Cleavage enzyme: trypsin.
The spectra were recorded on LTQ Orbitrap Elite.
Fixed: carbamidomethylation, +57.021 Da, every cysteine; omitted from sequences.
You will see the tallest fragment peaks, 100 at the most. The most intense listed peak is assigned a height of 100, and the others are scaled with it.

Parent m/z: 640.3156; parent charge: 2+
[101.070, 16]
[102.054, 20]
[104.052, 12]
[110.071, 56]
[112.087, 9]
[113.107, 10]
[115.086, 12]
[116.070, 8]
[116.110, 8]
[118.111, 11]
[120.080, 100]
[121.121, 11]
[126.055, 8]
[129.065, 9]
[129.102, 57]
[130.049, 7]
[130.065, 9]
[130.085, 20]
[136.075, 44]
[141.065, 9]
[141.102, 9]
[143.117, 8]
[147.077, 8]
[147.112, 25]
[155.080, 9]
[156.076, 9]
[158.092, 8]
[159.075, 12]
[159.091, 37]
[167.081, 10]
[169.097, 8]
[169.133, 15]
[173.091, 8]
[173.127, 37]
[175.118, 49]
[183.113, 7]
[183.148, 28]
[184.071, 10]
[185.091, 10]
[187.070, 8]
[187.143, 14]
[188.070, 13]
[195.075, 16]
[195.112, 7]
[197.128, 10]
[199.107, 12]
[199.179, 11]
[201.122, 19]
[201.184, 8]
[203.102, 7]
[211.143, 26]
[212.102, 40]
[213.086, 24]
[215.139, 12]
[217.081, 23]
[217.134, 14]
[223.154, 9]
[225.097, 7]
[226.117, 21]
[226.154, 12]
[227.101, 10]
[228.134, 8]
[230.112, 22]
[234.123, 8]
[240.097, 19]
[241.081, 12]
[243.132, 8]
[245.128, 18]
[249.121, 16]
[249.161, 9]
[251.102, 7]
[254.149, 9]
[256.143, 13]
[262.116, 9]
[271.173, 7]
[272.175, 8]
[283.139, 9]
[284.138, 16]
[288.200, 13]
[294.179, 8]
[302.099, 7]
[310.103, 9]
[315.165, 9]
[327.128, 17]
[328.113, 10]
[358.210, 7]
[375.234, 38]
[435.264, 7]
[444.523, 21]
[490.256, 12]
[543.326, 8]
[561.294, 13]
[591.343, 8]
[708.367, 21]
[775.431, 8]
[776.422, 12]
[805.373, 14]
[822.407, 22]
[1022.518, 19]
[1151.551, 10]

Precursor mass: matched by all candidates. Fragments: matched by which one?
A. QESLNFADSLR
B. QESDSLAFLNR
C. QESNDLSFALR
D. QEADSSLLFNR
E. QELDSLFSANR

Choice A, QESLNFADSLR. b and y ions matched: 9 for A, 3 for B, 4 for C, 3 for D and 3 for E.

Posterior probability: 99%
Explained peaks:
y1+	175.118
y2+	288.200
y3+	375.234
y4+	490.256
y5+	561.294
y6+	708.367
y7+	822.407
y9+	1022.518
y10+	1151.551
y1-NH3+	158.092
y2-NH3+	271.173
y3-NH3+	358.210
y7-NH3+	805.373
b2-H2O+	240.097
b2-NH3+	241.081
b3-H2O+	327.128
b3-NH3+	328.113
a1+	101.070
a2+	230.112
internal SLN	315.165
imm(E)	102.054
imm(R-NH3)	112.087
imm(F)	120.080